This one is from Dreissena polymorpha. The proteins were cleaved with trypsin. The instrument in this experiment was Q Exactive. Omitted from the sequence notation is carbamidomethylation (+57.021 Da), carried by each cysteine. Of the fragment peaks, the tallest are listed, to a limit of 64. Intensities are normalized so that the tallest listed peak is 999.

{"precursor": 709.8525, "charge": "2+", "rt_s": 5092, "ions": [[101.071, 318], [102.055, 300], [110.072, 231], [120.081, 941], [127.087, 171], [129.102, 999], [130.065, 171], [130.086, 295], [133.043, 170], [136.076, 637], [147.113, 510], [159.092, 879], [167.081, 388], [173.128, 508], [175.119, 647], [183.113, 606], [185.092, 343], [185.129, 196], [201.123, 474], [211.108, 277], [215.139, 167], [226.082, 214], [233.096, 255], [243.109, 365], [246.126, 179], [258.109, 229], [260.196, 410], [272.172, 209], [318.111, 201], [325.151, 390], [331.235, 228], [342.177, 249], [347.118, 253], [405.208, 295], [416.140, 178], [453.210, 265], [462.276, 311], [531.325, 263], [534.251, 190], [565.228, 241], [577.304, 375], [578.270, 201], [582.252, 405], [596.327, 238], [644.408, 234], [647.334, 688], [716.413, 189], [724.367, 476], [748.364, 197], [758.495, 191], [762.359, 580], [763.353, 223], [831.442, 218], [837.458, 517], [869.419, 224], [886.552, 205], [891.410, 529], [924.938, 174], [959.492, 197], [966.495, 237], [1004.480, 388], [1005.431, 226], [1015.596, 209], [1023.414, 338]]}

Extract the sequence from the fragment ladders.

Precursor (2+) at m/z 709.8525: neutral mass 1417.690 Da.

y series, C-terminal residue first, counted from water plus a proton (19.018):
y1 147.113: +128.095 = K
y2 260.196: +113.083 = L/I
y3 331.235: +71.039 = A
y4 462.276: +131.041 = M
y5 577.304: +115.028 = D
y6 724.367: +147.063 = F
y7 837.458: +113.091 = L/I
y8 966.495: +129.037 = E
Whole peptide (MH+) minus the last y ion: 452.20 = residues not identified by this step

Start at 1.007 (a proton) and follow the b series from the N-terminus:
b(n) 211.108: +210.101 = residues not identified by this step
b(n) 325.151: +114.043 = N
b(n) 453.210: +128.059 = Q
b(n) 582.252: +129.042 = E

From these steps alone: [210.101 Da]NQELFDMALK. L stands for leucine or isoleucine, which have the same mass.

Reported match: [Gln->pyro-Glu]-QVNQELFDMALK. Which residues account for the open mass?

210.101 Da is [Gln->pyro-Glu]-QV, whose residues add up to 210.100.
Peptide mass: 1417.691 Da (calculated).

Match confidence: near certain, 99%
Matched peaks: 129.102 y(1)-H2O, 120.081 Imm-F, 183.113 a(2), 837.458 y(7), 147.113 y(1), 724.367 y(6), 260.196 y(2), 582.252 b(5), 325.151 b(3), 577.304 y(5), 101.071 Imm-Q, 462.276 y(4), 102.055 Imm-E, 130.086 y(1)-NH3, 211.108 b(2), 453.210 b(4), 342.177 VNQ internal, 565.228 b(5)-NH3, 966.495 y(8), 331.235 y(3), 318.111 DMA internal